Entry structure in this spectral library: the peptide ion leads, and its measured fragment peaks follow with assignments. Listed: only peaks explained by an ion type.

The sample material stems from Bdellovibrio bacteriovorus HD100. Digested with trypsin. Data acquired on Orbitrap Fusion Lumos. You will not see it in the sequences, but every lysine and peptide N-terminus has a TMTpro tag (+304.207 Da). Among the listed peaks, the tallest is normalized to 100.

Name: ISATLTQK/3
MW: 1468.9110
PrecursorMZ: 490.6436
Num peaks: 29
187.144 7 int TL-CO
215.139 4 int TL
230.113 4 int TQ
281.679 11 y2-NH3++
290.192 4 y2++
305.214 17 intact tag
332.203 5 y3-NH3++
340.715 4 y3++
390.303 10 a1+
418.298 43 b1+
451.319 100 y1+
487.319 8 b2-H2O+
505.329 33 b2+
548.372 9 a3+
558.356 13 b3-H2O+
561.363 7 y2-H2O+
562.350 35 y2-NH3+
576.366 57 b3+
579.377 40 y2+
649.419 11 a4+
659.403 61 b4-H2O+
677.414 95 b4+
680.425 36 y3+
762.503 4 a5+
772.485 7 b5-H2O+
790.499 18 b5+
793.515 3 y4+
873.537 4 b6-H2O+
891.544 4 b6+
Confidence in the match: 99%